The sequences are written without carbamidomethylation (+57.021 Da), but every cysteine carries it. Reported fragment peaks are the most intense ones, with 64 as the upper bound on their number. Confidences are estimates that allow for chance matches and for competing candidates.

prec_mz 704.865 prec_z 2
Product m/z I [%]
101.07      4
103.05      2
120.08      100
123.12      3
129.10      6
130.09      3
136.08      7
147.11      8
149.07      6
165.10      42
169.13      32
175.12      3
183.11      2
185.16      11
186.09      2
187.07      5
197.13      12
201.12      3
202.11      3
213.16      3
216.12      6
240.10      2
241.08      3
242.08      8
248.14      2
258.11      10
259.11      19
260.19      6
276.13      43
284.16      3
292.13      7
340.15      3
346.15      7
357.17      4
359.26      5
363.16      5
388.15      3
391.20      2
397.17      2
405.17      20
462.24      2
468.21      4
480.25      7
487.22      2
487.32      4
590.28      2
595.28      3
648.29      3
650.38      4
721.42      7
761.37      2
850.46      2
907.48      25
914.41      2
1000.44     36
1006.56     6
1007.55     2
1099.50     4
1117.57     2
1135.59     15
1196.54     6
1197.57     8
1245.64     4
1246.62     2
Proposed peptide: VIPVSGNFDAYAR (prob. 99%)
Modifications: none; Theoretical neutral mass: 1407.7147 Da; Explained intensity: 32%; Bond coverage: 5 of 12; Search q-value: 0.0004; Observed mass: 1407.715 Da
Peak annotations: imm F = 120.08 | imm Y = 136.08 | y1 = 175.12 | a2 = 185.16 | b2 = 213.16 | int PVS = 284.16 | y6-NH3++ = 363.16 | y4 = 480.25 | y11-NH3++ = 590.28 | y5 = 595.28 | y9 = 1000.44

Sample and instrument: Enzyme: trypsin. Source instrument: Q Exactive. Fragment peaks have been charge-reduced to 1+ wherever their charge could be determined.